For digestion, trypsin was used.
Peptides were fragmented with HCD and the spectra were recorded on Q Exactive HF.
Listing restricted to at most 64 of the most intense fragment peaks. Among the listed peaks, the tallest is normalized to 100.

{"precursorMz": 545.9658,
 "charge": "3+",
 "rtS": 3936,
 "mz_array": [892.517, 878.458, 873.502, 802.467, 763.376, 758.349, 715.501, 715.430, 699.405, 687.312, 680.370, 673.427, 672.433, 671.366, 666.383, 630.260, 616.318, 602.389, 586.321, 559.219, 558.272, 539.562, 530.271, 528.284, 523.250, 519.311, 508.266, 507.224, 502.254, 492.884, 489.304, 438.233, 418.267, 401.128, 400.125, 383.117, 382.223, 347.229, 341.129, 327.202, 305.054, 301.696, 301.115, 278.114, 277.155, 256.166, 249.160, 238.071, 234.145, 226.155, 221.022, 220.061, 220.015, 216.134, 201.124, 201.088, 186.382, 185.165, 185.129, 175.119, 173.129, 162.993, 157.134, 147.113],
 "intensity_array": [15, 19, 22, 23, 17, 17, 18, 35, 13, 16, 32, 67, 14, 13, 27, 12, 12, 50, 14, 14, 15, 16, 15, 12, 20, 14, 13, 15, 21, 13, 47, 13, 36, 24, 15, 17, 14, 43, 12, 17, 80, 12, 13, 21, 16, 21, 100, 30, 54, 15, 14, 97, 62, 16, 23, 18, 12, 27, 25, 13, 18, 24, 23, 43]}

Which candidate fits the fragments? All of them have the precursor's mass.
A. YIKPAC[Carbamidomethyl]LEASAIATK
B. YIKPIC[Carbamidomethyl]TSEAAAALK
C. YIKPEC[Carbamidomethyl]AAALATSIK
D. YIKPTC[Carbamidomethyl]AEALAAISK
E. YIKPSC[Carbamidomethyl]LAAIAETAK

YIKPTC[Carbamidomethyl]AEALAAISK, labeled D.

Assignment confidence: very high
Peak assignments: 147.113 y1; 234.145 y2; 347.229 y3; 418.267 y4; 489.304 y5; 602.389 y6; 301.696 y6^2; 673.427 y7; 802.467 y8; 873.502 y9; 616.318 y12^2; 680.370 y13^2; 277.155 b2; 763.376 b6; 216.134 y2-H2O; 201.124 y4-NH3^2; 508.266 y10-H2O^2; 671.366 y13-H2O^2; 586.321 b5-NH3; 249.160 a2; 157.134 internal AL-CO; 185.129 internal AL; 201.088 internal AE; 226.155 internal KP; 256.166 internal ALA; 327.202 internal KPT; 559.219 internal PTC[Carbamidomethyl]AE; 630.260 internal PTC[Carbamidomethyl]AEA